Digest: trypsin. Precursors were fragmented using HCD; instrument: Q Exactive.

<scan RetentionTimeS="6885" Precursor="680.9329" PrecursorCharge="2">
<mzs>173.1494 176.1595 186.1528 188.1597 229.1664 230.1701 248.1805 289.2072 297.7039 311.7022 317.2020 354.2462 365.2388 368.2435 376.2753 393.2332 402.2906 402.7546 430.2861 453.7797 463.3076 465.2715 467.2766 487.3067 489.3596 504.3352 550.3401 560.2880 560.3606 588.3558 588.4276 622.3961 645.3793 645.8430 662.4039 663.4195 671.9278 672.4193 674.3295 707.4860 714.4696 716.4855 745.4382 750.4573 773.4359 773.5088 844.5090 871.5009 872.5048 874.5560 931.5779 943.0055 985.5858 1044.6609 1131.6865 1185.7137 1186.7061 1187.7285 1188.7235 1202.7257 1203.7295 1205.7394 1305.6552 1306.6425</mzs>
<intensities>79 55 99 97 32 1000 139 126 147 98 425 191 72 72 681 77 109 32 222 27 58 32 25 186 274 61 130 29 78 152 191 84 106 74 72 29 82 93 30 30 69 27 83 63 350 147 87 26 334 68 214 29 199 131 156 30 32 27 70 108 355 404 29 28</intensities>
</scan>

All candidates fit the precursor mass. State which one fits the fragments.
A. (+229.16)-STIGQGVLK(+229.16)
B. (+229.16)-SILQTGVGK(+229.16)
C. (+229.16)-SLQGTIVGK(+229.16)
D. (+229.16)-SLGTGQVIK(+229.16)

Candidate D. In terms of matched b and y ions, the counts are 10 for A, 6 for B, 6 for C and 16 for D.

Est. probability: 0.99
Assigned peaks:
- 230.1701: intact tag
- 289.2072: a1
- 317.2020: b1
- 376.2753: y1
- 402.2906: a2
- 430.2861: b2
- 487.3067: b3
- 489.3596: y2
- 560.3606: a4
- 588.3558: b4
- 588.4276: y3
- 645.3793: b5
- 671.9278: precursor-H2O(2+)
- 672.4193: precursor-NH3(2+)
- 716.4855: y4
- 745.4382: a6
- 773.4359: b6
- 773.5088: y5
- 844.5090: a7
- 872.5048: b7
- 874.5560: y6
- 931.5779: y7
- 985.5858: b8
- 1044.6609: y8